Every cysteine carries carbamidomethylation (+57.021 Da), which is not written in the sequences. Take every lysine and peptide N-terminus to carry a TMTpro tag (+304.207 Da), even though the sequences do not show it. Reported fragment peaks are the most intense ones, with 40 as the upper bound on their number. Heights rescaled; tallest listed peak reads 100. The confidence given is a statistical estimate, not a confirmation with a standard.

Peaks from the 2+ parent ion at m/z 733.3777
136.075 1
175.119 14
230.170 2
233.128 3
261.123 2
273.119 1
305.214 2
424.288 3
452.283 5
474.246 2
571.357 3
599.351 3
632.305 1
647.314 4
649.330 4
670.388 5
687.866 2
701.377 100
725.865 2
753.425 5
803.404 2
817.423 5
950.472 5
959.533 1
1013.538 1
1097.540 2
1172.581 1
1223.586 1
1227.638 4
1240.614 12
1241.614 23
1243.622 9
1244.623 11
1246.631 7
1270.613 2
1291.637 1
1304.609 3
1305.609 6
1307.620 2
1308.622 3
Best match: FFAM(+15.99)PYVDR [99%]
Chemical formula: C63[13C]7H101N13[15N]2O17S
Calculated mass: 1464.7396 Da
Share of listed intensity explained: 62%
Bonds covered: 5 of 8
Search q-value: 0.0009
Source protein: Large ribosomal subunit protein uL29m (Mrpl47, Q8K2Y7)
Measured neutral mass: 1464.741 Da
Order not fixed by the main ion series: P5-D8
Fragment ions: 136.075 imm. Y | 175.119 y1+ | 273.119 y2-NH3+ | 305.214 whole tag | 424.288 a1+ | 452.283 b1+ | 571.357 a2+ | 599.351 b2+ | 632.305 y5-NH3+ | 649.330 y5+ | 670.388 b3+ | 701.377 prec-CH4SO++ | 753.425 b4-CH4SO+ | 803.404 y7-CH4SO+ | 817.423 b4+ | 950.472 y8-CH4SO+ | 1013.538 b6-CH4SO+ | 1227.638 b8-CH4SO+ | 1291.637 b8+

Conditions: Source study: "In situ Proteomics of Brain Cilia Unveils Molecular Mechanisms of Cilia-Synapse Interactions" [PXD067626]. The sample material stems from Mus musculus. Conditions of this sample: extract: streptavidin-enriched biotinylated proteins; fraction: fraction 9. The proteins underwent trypsin digestion. Fragmentation technique: HCD.